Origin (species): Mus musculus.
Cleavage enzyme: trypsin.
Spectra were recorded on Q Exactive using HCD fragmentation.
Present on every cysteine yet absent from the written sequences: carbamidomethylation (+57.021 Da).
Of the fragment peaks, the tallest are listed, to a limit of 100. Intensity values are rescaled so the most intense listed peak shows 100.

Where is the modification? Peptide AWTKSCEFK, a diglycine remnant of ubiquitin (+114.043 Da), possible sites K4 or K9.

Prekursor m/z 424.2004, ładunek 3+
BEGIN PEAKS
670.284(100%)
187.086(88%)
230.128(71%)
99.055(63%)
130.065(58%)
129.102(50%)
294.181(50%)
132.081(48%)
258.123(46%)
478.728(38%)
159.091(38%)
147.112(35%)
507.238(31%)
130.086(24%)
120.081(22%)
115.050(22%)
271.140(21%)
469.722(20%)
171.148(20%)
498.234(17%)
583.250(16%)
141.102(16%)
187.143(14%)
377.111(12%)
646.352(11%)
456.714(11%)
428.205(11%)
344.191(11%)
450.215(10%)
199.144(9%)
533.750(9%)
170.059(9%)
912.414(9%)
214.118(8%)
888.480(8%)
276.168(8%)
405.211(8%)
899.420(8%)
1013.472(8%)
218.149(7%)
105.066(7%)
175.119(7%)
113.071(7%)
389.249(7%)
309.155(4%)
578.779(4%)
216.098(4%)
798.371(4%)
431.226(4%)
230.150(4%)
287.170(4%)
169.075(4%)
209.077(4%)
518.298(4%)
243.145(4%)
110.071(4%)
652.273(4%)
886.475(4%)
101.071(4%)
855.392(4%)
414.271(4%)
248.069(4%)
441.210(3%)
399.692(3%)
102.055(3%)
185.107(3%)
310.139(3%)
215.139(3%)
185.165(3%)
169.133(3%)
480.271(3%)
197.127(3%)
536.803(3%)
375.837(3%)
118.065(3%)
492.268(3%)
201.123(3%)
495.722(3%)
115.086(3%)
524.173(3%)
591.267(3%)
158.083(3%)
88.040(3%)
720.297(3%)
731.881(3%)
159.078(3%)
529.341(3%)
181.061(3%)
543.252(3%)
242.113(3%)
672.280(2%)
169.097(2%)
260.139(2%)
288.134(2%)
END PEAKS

AWTK(gg)SCEFK, with K4 as the site. Ion evidence (y1 at 147.112, y2 at 294.181 and y5 at 670.284) fits K4, not K9.

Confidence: very high
Interpreted peaks:
mz,ion
147.112,y1
294.181,y2
583.250,y4
670.284,y5
912.414,y6
456.714,y6^2
1013.472,y7
507.238,y7^2
258.123,b2
129.102,y1-H2O
130.086,y1-NH3
276.168,y2-H2O
405.211,y3-H2O
652.273,y5-H2O
498.234,y7-H2O^2
591.267,y8-H2O^2
230.128,a2
377.111,SCE internal
431.226,TK(gg)S internal
102.055,immonium E
120.081,immonium F
159.091,immonium W